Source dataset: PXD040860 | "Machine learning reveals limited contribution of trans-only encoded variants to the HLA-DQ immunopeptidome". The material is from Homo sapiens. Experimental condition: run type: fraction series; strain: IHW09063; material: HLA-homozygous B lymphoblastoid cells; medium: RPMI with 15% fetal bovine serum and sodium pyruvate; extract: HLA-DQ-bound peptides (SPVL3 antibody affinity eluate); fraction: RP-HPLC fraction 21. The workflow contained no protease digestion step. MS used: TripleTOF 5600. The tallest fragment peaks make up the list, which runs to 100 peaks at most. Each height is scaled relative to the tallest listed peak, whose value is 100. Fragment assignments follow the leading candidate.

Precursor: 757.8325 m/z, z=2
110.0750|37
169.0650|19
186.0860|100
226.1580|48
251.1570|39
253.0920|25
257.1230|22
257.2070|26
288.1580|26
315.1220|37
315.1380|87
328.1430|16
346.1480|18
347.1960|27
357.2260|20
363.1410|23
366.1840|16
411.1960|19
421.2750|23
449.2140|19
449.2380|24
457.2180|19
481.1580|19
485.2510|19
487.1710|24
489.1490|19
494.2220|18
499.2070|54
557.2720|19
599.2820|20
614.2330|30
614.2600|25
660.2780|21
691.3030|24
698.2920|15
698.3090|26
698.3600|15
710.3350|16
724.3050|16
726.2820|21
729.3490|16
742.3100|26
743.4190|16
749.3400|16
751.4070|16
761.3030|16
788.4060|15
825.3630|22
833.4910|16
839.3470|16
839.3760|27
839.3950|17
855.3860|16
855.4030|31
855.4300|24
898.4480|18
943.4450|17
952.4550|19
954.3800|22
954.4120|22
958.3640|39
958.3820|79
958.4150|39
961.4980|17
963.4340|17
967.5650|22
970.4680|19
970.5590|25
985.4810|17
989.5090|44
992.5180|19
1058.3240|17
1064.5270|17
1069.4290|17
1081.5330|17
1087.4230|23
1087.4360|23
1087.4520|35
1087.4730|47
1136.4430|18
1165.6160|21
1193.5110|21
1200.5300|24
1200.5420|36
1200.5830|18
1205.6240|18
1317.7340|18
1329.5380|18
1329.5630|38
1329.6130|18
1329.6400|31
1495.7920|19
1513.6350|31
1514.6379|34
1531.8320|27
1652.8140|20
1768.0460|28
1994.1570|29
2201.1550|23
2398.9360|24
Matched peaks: y4 at 499.2070, y5 at 614.2330, y6 at 742.3100, y7 at 855.3860, y8 at 958.3820, y9 at 1087.4360, y10 at 1200.5300, y11 at 1329.5630, b2 at 186.0860, b3 at 315.1220, b5 at 557.2720, b6 at 660.2780, b12^2 at 691.3030, y6-18 at 724.3050, y6-17^2 at 363.1410, y9-18 at 1069.4290, b2-17 at 169.0650, b4-17 at 411.1960, b10-17 at 1136.4430, precursor-17^2 at 749.3400, precursor at 1514.6379, int(LEC) at 346.1480
Best candidate: GQELECLQDHLDD
Est. probability: 0.99
Modified residues: none
Molecular formula: C61H95N17O26S
Calculated mass: 1513.6355 Da
Precursor error: +9.9 ppm
Backbone bonds with an ion: 9 of 12
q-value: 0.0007
From protein: Golgi apparatus protein 1 (GLG1, Q92896)
Protein's organism: Homo sapiens
Measured neutral mass: 1513.650 Da